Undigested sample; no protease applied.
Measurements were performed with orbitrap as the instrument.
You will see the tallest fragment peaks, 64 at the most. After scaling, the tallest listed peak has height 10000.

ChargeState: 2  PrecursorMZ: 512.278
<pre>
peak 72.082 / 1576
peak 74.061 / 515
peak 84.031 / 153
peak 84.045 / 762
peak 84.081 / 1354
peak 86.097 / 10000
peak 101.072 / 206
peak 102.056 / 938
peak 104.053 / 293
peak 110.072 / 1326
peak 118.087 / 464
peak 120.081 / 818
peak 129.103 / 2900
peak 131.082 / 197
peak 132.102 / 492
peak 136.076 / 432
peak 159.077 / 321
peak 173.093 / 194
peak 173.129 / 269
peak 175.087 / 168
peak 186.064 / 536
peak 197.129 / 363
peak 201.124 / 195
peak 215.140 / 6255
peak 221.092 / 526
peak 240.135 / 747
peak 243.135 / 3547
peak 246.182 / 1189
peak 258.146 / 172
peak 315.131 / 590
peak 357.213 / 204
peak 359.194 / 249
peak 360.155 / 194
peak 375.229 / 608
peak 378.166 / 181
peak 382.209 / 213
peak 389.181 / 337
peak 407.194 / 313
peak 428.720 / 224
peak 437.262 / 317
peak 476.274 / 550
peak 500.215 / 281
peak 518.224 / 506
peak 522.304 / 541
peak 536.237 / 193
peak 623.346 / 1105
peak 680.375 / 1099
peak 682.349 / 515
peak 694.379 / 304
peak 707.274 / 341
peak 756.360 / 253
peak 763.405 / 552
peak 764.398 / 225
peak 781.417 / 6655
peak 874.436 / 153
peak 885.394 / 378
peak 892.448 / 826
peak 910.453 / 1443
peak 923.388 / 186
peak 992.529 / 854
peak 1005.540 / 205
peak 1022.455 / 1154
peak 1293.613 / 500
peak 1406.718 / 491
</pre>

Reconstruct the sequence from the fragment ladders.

From precursor m/z 512.278 and charge 2+, the neutral mass comes to 1022.541 Da.

y ladder from the C-terminus, baseline water + proton = 19.018:
y1 118.087: +99.069 = V
y3 375.229: +257.142 = maybe E + K, or R + T; order not shown
y4 522.304: +147.075 = F
y5 623.346: +101.042 = T
y6 680.375: +57.029 = G
y7 781.417: +101.042 = T
y8 910.453: +129.036 = E
Step from the last y ion to MH+: 113.10 = L/I

Reading, N- to C-terminus: LETGTF[257.142]V (unresolved stretches are given as masses). L = Leu or Ile.

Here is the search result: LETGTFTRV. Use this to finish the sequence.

TR weighs 257.149, for the gap of 257.142.
Total: 1022.540 Da calculated, 1022.541 Da from the precursor.

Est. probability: 98%
Annotated peaks:
imm(V)	72.082
imm(T)	74.061
imm(E-18)	84.045
imm(L/I)	86.097
imm(E)	102.056
y1	118.087
imm(F)	120.081
int TG-28	131.082
int TG	159.077
a2	215.140
b2	243.135
y3	375.229
y7-18(2+)	382.209
int TGTF	407.194
y4	522.304
y5	623.346
y6	680.375
y7-18	763.405
y7-17	764.398
y7	781.417
y8-18	892.448
y8	910.453